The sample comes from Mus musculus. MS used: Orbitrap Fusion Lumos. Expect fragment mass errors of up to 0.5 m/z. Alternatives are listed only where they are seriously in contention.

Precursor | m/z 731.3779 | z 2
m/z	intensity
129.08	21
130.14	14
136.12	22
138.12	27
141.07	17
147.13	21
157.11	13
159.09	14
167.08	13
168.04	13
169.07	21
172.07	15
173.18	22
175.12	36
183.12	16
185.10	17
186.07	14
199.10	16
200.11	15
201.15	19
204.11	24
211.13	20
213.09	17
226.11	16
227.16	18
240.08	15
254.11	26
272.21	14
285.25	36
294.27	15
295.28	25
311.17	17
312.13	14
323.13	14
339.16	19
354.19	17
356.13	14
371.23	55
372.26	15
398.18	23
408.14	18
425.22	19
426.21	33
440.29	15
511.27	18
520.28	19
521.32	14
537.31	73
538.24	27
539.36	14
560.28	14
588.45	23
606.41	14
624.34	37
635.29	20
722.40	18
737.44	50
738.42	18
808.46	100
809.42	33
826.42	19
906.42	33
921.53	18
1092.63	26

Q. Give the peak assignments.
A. 141.07 is b2-H2O; 157.11 is y1-H2O; 159.09 is b2; 175.12 is y1; 254.11 is b3-H2O; 272.21 is b3; 311.17 is b4-H2O; 354.19 is y3-NH3; 371.23 is y3; 372.26 is y3 13C; 425.22 is b5-H2O; 426.21 is b5-NH3; 440.29 is y4-H3PO4; 537.31 is y5-H3PO4; 538.24 is y4; 624.34 is y6-H3PO4; 635.29 is y5; 737.44 is y7-H3PO4; 738.42 is y7-H3PO4 13C; 808.46 is y8-H3PO4; 809.42 is y8-H3PO4 13C; 906.42 is y8; 921.53 is y9-H3PO4; 1092.63 is y11-H3PO4

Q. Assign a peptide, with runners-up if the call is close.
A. ASIGNIALSPS(+79.97)PVR (high)

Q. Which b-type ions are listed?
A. b2 and b3.

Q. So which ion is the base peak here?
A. The signal at m/z 808.46 corresponds to y8-H3PO4, namely the last 8 residues (ALSPSPVR), charge 1+ after loss of phosphoric acid.